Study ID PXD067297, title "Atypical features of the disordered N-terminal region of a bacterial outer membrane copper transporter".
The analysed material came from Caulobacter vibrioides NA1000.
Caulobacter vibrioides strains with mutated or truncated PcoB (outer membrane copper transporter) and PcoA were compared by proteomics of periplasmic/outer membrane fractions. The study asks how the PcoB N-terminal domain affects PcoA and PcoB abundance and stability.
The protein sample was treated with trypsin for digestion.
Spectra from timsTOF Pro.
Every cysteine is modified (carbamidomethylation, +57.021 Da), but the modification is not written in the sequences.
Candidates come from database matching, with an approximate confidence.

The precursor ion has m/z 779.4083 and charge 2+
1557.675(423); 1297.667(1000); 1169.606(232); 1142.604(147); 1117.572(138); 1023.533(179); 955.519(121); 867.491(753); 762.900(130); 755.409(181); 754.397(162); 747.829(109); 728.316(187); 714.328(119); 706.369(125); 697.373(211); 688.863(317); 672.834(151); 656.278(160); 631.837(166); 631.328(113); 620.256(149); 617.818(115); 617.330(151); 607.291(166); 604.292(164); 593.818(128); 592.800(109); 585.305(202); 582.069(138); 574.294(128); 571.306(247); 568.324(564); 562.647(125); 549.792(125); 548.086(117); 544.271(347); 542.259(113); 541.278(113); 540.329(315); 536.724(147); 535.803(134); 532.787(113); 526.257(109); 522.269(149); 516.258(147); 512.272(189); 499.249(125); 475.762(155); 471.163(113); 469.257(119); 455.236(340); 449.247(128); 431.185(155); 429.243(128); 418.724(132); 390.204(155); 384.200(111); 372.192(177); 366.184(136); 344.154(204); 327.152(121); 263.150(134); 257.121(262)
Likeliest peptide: VFHAIWLSSGAQLE (very high, 99%)
Theoretical neutral mass: 1556.7987 Da
Mass error: +2.1 ppm
Cleavages seen: 9 of 13
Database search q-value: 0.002
Protein match: Anti-anti sigma factor/receiver protein PhyR (phyR, A0A0H3CBZ6)
Taxon: Caulobacter vibrioides
Neutral mass: 1556.802 Da
Termini: one end was not made by the enzyme
Explained peaks: SGAQ internal 344.154; b3 384.200; b4 455.236; FHAI internal 469.257; y5-H2O 499.249; b9-H2O^2+ 512.272; a5 540.329; b10^2+ 549.792; b5 568.324; b11^2+ 585.305; y6 604.292; b13-NH3^2+ 697.373; b6 754.397; b7 867.491; b9-H2O 1023.533; b11 1169.606; b12 1297.667